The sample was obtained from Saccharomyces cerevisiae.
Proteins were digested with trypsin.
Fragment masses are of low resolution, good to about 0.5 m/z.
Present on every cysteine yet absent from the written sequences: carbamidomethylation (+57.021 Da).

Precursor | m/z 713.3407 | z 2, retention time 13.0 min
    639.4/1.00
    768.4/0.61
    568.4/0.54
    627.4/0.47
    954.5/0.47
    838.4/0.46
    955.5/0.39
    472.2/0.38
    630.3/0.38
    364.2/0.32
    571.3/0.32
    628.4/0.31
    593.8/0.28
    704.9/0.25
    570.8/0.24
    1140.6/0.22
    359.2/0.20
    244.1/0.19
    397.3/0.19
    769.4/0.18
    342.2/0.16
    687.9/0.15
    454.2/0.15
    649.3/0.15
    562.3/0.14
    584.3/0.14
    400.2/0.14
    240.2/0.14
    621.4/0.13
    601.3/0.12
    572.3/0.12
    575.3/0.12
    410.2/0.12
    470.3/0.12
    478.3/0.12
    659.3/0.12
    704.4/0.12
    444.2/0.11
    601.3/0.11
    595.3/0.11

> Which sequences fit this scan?
GDIGEWEANGHLK
Confidence: almost certain, 99%

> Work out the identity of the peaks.
397.3 y3; 444.2 a5; 454.2 b5-H2O or y4; 472.2 b5; 568.4 y5; 570.8 y10++; 621.4 y6-H2O; 627.4 y11++; 639.4 y6; 704.4 parent-H2O++; 768.4 y7; 769.4 y7 M+1; 954.5 y8; 1140.6 y10

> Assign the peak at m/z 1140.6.
It is y10 at m/z 1140.6: the last 10 residues (GEWEANGHLK), charge 1+.

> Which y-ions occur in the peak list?
y3, y5, y6, y7, y8, y10 and y11.

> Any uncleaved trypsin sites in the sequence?
Zero.